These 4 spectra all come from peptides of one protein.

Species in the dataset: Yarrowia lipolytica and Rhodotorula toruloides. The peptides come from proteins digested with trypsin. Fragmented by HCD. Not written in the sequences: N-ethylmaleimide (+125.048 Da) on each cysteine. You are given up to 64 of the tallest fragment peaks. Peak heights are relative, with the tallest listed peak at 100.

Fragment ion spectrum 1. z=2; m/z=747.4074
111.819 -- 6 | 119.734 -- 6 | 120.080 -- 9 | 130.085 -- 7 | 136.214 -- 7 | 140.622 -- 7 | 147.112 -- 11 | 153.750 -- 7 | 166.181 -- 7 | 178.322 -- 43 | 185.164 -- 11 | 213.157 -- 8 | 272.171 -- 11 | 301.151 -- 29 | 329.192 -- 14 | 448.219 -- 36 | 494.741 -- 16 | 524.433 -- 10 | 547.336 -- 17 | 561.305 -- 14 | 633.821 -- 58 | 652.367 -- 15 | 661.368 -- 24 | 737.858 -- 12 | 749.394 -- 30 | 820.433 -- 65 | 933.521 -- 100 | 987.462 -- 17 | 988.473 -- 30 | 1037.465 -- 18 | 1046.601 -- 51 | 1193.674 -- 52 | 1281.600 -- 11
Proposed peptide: TAQFILASDRPFK
P(correct): 0.99
Ions assigned:
| m/z | ion |
|---|---|
| 120.080 | immonium F |
| 130.085 | y1-NH3 |
| 147.112 | y1 |
| 301.151 | b3 |
| 448.219 | b4 |
| 547.336 | y4 |
| 561.305 | b5 |
| 652.367 | y11-H2O++ |
| 661.368 | y11++ |
| 749.394 | y6 |
| 820.433 | y7 |
| 933.521 | y8 |
| 1046.601 | y9 |
| 1193.674 | y10 |

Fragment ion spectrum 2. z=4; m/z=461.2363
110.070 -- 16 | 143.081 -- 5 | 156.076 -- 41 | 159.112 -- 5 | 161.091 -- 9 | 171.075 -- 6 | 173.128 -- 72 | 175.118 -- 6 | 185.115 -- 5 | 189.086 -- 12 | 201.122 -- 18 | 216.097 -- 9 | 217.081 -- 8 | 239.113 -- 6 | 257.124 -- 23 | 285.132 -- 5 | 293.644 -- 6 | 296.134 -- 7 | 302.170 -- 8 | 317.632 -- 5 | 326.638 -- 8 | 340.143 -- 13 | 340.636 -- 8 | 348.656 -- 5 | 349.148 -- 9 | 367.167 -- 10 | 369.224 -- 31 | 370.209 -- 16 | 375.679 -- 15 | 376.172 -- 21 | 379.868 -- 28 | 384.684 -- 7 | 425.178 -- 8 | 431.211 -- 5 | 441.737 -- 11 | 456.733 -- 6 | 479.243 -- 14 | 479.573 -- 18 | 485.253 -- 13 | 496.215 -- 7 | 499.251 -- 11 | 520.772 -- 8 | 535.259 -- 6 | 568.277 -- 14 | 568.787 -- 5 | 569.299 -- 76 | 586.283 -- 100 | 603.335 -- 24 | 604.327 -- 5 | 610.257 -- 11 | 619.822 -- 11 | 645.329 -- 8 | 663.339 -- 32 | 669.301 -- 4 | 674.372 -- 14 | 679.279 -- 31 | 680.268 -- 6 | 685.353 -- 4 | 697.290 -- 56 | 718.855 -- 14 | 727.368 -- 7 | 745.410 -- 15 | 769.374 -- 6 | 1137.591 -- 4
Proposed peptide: SLTSQSTPASHAAPHPPR
P(correct): 0.99
Ions assigned:
| m/z | ion |
|---|---|
| 110.070 | immonium H |
| 143.081 | AA internal |
| 161.091 | TS-CO internal |
| 171.075 | TS-H2O internal |
| 173.128 | a2 |
| 175.118 | y1 |
| 185.115 | y3++ |
| 189.086 | TS internal |
| 201.122 | b2 |
| 216.097 | SQ internal |
| 296.134 | ASH internal |
| 302.170 | b3 |
| 369.224 | y3 |
| 379.868 | y11+++ |
| 441.737 | y8++ |
| 456.733 | p-H2O++++ |
| 485.253 | y9++ |
| 499.251 | b5-H2O |
| 520.772 | y10++ |
| 535.259 | PASHAA internal |
| 569.299 | y11++ |
| 586.283 | b6-H2O |
| 603.335 | y5 |
| 619.822 | y12++ |
| 663.339 | y13++ |
| 674.372 | y6 |
| 718.855 | y14-NH3++ |
| 727.368 | y14++ |
| 745.410 | y7 |
| 1137.591 | y11 |

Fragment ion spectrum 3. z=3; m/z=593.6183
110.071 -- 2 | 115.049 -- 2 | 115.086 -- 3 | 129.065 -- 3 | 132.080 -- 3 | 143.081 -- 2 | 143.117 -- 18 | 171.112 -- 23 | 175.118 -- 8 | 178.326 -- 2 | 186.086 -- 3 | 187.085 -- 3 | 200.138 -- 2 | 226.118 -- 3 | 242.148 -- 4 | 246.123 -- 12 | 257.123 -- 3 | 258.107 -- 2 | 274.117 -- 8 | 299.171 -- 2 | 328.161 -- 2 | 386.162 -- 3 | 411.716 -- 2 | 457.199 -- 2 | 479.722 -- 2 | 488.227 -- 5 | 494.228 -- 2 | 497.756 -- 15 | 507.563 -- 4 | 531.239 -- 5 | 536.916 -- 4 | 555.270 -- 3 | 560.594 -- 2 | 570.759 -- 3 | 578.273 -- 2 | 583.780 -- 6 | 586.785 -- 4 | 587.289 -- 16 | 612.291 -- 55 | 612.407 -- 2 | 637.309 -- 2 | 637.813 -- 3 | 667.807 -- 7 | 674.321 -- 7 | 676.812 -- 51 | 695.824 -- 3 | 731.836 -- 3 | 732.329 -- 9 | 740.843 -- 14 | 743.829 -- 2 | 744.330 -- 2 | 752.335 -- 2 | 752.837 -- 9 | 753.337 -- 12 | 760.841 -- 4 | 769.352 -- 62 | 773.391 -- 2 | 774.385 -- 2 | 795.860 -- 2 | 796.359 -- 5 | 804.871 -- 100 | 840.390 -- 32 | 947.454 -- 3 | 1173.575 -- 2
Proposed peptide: VAAGQEGGDTAASAFRDR
P(correct): 0.99
Ions assigned:
| m/z | ion |
|---|---|
| 115.049 | GG internal |
| 115.086 | AA-CO internal |
| 129.065 | AG internal |
| 143.081 | AA internal |
| 143.117 | a2 |
| 171.112 | b2 |
| 175.118 | y1 |
| 186.086 | GQ internal |
| 242.148 | b3 |
| 257.123 | AGQ internal |
| 258.107 | QE internal |
| 299.171 | b4 |
| 328.161 | AAGQ internal |
| 411.716 | y7++ |
| 497.756 | y9++ |
| 536.916 | y16+++ |
| 555.270 | y10++ |
| 560.594 | y17+++ |
| 583.780 | y11++ |
| 612.291 | y12++ |
| 667.807 | y13-H2O++ |
| 676.812 | y13++ |
| 731.836 | y14-H2O++ |
| 732.329 | y14-NH3++ |
| 740.843 | y14++ |
| 760.841 | y15-NH3++ |
| 769.352 | y15++ |
| 795.860 | y16-H2O++ |
| 796.359 | y16-NH3++ |
| 804.871 | y16++ |
| 840.390 | y17++ |
Apparently also in the isolation window: SWDDTPQSSVSSSTHR [z=3] - b2 274.117, y5 587.289, y6 674.321, y7 773.391, y9 947.454

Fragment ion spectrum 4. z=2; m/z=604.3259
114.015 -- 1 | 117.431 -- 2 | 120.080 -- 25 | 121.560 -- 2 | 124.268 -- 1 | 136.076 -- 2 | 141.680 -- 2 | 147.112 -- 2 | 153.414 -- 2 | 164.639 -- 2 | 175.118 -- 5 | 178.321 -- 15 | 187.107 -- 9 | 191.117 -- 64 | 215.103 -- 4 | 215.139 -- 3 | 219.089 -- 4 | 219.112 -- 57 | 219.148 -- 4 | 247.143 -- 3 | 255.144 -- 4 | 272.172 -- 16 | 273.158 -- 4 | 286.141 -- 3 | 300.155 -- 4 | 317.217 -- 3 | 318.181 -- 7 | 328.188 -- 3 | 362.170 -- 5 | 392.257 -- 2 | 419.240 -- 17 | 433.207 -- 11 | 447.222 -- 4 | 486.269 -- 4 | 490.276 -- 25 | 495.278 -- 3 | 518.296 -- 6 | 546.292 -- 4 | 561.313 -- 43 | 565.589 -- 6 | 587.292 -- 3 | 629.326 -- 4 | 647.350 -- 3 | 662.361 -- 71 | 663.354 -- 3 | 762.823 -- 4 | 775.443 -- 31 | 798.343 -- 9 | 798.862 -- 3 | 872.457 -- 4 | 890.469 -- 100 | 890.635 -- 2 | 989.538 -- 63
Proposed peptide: AFVDLTAAFPR
P(correct): 0.99
Ions assigned:
| m/z | ion |
|---|---|
| 120.080 | immonium F |
| 175.118 | y1 |
| 187.107 | VD-CO internal |
| 191.117 | a2 |
| 215.103 | VD internal |
| 215.139 | LT internal |
| 219.112 | b2 |
| 219.148 | FV-CO internal |
| 247.143 | FV internal |
| 255.144 | y2-NH3 |
| 272.172 | y2 |
| 318.181 | b3 |
| 328.188 | VDL internal |
| 362.170 | FVD internal |
| 419.240 | y3 |
| 433.207 | b4 |
| 486.269 | y9-H2O++ |
| 490.276 | y4 |
| 495.278 | y9++ |
| 518.296 | a5 |
| 546.292 | b5 |
| 561.313 | y5 |
| 629.326 | b6-H2O |
| 662.361 | y6 |
| 775.443 | y7 |
| 872.457 | y8-H2O |
| 890.469 | y8 |
| 989.538 | y9 |

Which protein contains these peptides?
BY PROTMAP: gi|472584788|gb|EMS22363.1| UDP-glucose:glycoprotein glucosyltransferase [Rhodosporidium toruloides NP11] gi|647401077|emb|CDR47046.1| RHTO0S13e05138g1_1 [Rhodosporidium toruloides] (FGENESH: predicted gene_18.98, A0A0K3CW64, Rhodotorula toruloides).